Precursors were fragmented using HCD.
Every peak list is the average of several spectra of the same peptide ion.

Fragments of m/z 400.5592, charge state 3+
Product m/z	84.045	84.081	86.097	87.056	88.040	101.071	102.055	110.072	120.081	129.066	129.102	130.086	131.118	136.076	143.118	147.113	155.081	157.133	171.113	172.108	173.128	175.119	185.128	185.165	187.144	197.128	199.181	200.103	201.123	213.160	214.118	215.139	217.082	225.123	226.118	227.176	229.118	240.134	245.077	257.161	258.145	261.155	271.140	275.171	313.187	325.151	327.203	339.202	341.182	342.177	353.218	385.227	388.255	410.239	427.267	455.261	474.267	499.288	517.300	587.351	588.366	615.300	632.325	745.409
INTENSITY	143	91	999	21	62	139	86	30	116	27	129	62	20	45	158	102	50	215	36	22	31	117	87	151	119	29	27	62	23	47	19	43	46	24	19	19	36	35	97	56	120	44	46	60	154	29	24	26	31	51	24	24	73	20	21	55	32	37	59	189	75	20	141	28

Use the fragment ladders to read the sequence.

The neutral mass is 1198.656 Da for the 3+ precursor at m/z 400.5592.

From a start of water plus a proton (19.018), the y ions read from the C-terminal end:
y1 147.113: +128.095 = K
y2 275.171: +128.058 = Q
y3 388.255: +113.084 = L/I
y4 517.300: +129.045 = E
y5 632.325: +115.025 = D
y6 745.409: +113.084 = L/I
Remainder from the last y ion to MH+: 454.25 = a gap (residues unknown)

b ladder (N-terminus first), start = proton (1.007):
b2 185.128: +184.121 = a gap that fits A + L/I (order open)
b3 313.187: +128.059 = Q
b5 455.261: +142.074 = perhaps A + A

What the steps support is <184.121>Q<142.074>LDELQK; they leave the rest open. Leu and Ile weigh the same, so both are written L.

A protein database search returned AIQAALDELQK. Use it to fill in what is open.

The gap of 184.121 is AI, calculated 184.121.
The gap of 142.074 is AA, calculated 142.074.
Calculated mass 1198.656 Da; observed 1198.656 Da.

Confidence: 99%
Annotated peaks: 86.097 -> L/I immonium, 157.133 -> a(2), 313.187 -> b(3), 84.045 -> E-H2O immonium, 632.325 -> y(5), 101.071 -> Q immonium, 129.102 -> y(1)-H2O, 258.145 -> y(2)-NH3, 147.113 -> y(1), 245.077 -> internal DE, 84.081 -> K-NH3 immonium, 185.128 -> b(2), 102.055 -> E immonium, 388.255 -> y(3), 88.040 -> D immonium, 130.086 -> y(1)-NH3, 200.103 -> internal QA, 275.171 -> y(2), 517.300 -> y(4), 257.161 -> y(2)-H2O, 455.261 -> b(5), 271.140 -> internal QAA, 217.082 -> internal DE-CO, 499.288 -> y(4)-H2O, 229.118 -> internal LD, 745.409 -> y(6), 201.123 -> internal LD-CO, 172.108 -> internal QA-CO, 427.267 -> a(5), 615.300 -> y(5)-NH3